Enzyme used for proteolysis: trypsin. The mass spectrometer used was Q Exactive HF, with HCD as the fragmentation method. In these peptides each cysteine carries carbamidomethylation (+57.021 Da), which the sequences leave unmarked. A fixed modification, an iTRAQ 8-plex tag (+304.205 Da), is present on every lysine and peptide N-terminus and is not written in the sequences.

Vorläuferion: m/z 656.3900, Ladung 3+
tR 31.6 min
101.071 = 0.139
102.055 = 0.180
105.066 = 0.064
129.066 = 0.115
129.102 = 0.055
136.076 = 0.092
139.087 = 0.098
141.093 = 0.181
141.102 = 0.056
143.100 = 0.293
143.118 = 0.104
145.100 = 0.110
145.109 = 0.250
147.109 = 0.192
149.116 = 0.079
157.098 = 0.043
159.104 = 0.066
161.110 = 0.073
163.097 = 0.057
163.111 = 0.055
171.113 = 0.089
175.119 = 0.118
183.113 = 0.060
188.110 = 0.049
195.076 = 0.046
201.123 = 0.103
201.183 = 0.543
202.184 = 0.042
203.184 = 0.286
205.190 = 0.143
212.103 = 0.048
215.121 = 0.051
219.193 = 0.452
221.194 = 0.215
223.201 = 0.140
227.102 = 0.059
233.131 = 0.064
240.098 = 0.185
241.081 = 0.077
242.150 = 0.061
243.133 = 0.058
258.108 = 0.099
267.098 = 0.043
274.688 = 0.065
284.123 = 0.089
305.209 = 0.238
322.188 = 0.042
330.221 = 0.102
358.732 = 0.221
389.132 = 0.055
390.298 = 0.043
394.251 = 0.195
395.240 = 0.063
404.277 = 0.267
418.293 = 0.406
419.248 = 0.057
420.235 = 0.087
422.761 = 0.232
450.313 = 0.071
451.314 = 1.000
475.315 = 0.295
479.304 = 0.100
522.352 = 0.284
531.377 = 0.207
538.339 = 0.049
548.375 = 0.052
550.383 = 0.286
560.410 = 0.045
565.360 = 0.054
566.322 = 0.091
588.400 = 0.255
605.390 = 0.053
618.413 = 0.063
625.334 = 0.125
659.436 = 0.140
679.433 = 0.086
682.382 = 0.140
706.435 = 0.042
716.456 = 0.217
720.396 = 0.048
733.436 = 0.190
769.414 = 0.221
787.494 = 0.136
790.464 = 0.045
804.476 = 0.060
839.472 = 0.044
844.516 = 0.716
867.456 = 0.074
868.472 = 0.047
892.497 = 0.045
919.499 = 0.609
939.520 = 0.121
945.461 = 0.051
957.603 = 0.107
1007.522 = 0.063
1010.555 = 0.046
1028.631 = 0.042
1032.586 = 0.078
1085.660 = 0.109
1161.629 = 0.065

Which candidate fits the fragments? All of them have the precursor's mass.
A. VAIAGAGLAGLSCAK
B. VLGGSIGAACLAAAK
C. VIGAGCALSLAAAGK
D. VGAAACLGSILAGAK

Candidate A. b and y ions matched in the spectrum: 16 for A, 3 for B, 2 for C and 3 for D.

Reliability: almost certain
Labelled peaks: 242.150 (int IAG), 305.209 (whole tag), 404.277 (b1), 451.314 (y1), 475.315 (b2), 522.352 (y2), 560.410 (a3), 588.400 (b3), 659.436 (b4), 682.382 (y3), 716.456 (b5), 769.414 (y4), 787.494 (b6), 844.516 (b7), 939.520 (y6), 957.603 (b8), 1010.555 (y7), 1028.631 (b9), 1085.660 (b10)